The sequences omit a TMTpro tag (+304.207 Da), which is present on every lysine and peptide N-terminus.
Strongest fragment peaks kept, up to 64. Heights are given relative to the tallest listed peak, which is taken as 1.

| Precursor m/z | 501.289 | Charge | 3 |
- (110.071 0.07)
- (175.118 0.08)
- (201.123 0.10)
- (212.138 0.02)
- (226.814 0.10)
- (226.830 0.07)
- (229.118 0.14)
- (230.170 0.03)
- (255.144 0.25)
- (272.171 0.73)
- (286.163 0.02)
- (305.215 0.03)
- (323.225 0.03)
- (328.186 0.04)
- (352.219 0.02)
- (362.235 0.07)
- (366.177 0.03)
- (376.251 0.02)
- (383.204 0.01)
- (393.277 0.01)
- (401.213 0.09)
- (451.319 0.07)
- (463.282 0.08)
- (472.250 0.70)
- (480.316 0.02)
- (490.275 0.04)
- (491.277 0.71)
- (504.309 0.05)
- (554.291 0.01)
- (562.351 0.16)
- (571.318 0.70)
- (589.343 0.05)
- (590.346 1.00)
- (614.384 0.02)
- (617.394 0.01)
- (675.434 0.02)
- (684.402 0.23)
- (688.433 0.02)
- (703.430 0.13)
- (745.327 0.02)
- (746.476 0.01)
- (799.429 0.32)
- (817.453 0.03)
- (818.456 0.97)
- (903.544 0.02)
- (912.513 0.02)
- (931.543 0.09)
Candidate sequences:
1. GEVLDIVAEPR: 99%
PTMs: only the fixed ones
Formula: C60[13C]7H113N15[15N]2O21
Calculated monoisotopic mass: 1500.8472 Da
Intensity explained: 90%
Bond coverage: 10 of 10
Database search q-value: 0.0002
Precursor neutral mass: 1500.845 Da
Stretches of unproven order: none
Annotated peaks: 175.118: y1; 272.171: y2; 401.213: y3; 472.250: y4; 571.318: y5; 286.163: y5^2; 684.402: y6; 799.429: y7; 912.513: y8; 362.235: b1; 491.277: b2; 590.346: b3; 703.430: b4; 818.456: b5; 931.543: b6; 255.144: y2-NH3; 383.204: y3-H2O; 554.291: y5-NH3; 463.282: a2; 562.351: a3; 675.434: a4; 903.544: a6; 201.123: internal-EV-CO; 229.118: internal-EV; 328.186: internal-VLD; 305.215: intact tag

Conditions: The proteins underwent trypsin digestion. Source instrument: Orbitrap Fusion Lumos.